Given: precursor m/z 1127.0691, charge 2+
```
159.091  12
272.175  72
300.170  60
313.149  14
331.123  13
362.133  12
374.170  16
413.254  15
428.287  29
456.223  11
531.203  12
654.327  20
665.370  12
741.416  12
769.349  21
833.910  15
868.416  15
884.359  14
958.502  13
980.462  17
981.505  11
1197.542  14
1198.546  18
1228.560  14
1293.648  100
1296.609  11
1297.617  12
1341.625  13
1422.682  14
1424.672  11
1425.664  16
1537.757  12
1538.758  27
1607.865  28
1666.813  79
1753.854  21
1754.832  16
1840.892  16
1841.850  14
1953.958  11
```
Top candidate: WILSSPFEPSQLVDC[Carbamidomethyl]SLFK
How sure: almost certain, 99%
Competing matches: n/a
Molecular formula: C105H157N23O30S; Calculated monoisotopic mass: 2252.1187 Da; Precursor error: +2.2 ppm; Intensity explained: 57%; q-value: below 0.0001; Organism: Nasonia vitripennis; Measured neutral mass: 2252.124 Da
Fragment ions:
```
159.091  12 "imm W"
272.175  72 "a2+"
300.170  60 "b2+"
313.149  14 "int PSQ"
331.123  13 "?"
362.133  12 "?"
374.170  16 "int PFE"
413.254  15 "b3+"
428.287  29 "?"
456.223  11 "?"
531.203  12 "?"
654.327  20 "y5+"
665.370  12 "?"
741.416  12 "?"
769.349  21 "y6+"
833.910  15 "y14++"
868.416  15 "y7+"
884.359  14 "?"
958.502  13 "?"
980.462  17 "?"
981.505  11 "y8+"
1197.542  14 "?"
1198.546  18 "?"
1228.560  14 "?"
1293.648  100 "y11+"
1296.609  11 "?"
1297.617  12 "?"
1341.625  13 "?"
1422.682  14 "y12+"
1424.672  11 "?"
1425.664  16 "?"
1537.757  12 "?"
1538.758  27 "?"
1607.865  28 "?"
1666.813  79 "y14+"
1753.854  21 "y15+"
1754.832  16 "?"
1840.892  16 "?"
1841.850  14 "?"
1953.958  11 "y17+"
```

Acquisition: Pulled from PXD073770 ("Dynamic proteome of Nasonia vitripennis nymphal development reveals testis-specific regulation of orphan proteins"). Sample from Nasonia vitripennis. Cleavage enzyme: trypsin. Instrument for these spectra: Q Exactive HF.